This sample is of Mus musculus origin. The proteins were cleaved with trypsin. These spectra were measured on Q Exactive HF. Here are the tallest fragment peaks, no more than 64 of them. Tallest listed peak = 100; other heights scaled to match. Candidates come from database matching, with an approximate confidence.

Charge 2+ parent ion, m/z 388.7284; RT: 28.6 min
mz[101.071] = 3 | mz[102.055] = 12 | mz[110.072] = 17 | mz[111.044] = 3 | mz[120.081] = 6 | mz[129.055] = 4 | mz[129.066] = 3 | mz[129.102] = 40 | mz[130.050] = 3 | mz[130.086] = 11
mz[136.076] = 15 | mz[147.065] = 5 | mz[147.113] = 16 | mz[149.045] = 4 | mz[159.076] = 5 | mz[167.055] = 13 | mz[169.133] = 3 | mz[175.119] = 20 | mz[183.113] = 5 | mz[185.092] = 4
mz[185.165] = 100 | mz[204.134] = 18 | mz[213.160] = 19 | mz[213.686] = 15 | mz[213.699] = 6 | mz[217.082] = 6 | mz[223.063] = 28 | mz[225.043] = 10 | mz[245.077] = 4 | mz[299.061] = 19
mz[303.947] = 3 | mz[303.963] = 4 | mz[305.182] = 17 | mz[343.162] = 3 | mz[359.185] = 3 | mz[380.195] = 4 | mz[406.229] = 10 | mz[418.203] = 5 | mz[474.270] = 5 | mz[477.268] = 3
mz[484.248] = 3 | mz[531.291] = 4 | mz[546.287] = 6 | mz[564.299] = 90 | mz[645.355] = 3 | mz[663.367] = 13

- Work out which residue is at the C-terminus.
  K, that is, lysine.

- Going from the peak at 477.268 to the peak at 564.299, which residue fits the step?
  For a gap of 87.031, the match is serine (S), with residue mass 87.032.

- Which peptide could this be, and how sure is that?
  LVSATTGK
Chance of being right: 0.99
Other contenders: none in contention

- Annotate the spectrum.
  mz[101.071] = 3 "n/a" | mz[102.055] = 12 "n/a" | mz[110.072] = 17 "n/a" | mz[111.044] = 3 "n/a" | mz[120.081] = 6 "n/a" | mz[129.055] = 4 "n/a" | mz[129.066] = 3 "n/a" | mz[129.102] = 40 "y1-H2O" | mz[130.050] = 3 "n/a" | mz[130.086] = 11 "y1-NH3"
mz[136.076] = 15 "n/a" | mz[147.065] = 5 "n/a" | mz[147.113] = 16 "y1" | mz[149.045] = 4 "n/a" | mz[159.076] = 5 "int. SA" | mz[167.055] = 13 "n/a" | mz[169.133] = 3 "n/a" | mz[175.119] = 20 "n/a" | mz[183.113] = 5 "n/a" | mz[185.092] = 4 "n/a"
mz[185.165] = 100 "a2" | mz[204.134] = 18 "y2" | mz[213.160] = 19 "b2" | mz[213.686] = 15 "n/a" | mz[213.699] = 6 "n/a" | mz[217.082] = 6 "n/a" | mz[223.063] = 28 "n/a" | mz[225.043] = 10 "n/a" | mz[245.077] = 4 "n/a" | mz[299.061] = 19 "n/a"
mz[303.947] = 3 "n/a" | mz[303.963] = 4 "n/a" | mz[305.182] = 17 "y3" | mz[343.162] = 3 "n/a" | mz[359.185] = 3 "n/a" | mz[380.195] = 4 "n/a" | mz[406.229] = 10 "y4" | mz[418.203] = 5 "n/a" | mz[474.270] = 5 "n/a" | mz[477.268] = 3 "y5"
mz[484.248] = 3 "n/a" | mz[531.291] = 4 "n/a" | mz[546.287] = 6 "y6-H2O" | mz[564.299] = 90 "y6" | mz[645.355] = 3 "y7-H2O" | mz[663.367] = 13 "y7"

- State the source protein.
  Angio-associated migratory cell protein (Aamp, J3QN89), residues 288 to 295.

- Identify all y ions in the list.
  y1, y2, y3, y4, y5, y6 and y7.

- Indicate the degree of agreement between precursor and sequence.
  Compared with the calculated m/z (388.7293), the error amounts to -2.2 ppm.

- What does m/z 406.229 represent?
  The signal at m/z 406.229 corresponds to y4, namely the last 4 residues (TTGK), charge 1+.